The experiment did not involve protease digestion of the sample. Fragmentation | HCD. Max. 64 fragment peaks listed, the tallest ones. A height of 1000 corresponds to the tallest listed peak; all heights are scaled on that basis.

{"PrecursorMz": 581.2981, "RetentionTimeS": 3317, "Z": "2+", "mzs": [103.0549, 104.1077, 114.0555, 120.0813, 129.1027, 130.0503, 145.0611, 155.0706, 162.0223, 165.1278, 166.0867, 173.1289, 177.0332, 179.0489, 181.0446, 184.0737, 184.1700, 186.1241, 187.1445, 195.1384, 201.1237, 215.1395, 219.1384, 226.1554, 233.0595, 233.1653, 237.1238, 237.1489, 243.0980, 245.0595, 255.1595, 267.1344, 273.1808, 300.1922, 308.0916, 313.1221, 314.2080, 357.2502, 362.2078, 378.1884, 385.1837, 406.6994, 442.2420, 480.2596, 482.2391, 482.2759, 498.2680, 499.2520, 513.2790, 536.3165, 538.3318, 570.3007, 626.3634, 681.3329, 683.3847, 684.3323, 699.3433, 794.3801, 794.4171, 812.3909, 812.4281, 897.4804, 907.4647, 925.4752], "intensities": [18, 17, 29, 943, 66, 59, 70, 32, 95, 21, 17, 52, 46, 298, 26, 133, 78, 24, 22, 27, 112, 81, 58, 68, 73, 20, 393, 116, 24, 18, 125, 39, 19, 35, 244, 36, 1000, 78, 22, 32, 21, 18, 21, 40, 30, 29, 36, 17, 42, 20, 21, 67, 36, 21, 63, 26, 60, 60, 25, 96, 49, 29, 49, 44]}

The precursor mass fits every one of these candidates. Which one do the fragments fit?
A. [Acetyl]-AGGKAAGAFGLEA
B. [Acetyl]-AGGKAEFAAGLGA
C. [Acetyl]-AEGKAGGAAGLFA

C, sequence [Acetyl]-AEGKAGGAAGLFA. Count the b and y ions that match: 2 for A, 1 for B and 9 for C.

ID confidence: 99%
Annotated peaks:
114.0555,b1
120.0813,immonium F
237.1238,y2
243.0980,b2
378.1884,b9^2
406.6994,b10^2
499.2520,b5
684.3323,b8
794.3801,b10-H2O
812.3909,b10
897.4804,a11
907.4647,b11-H2O
925.4752,b11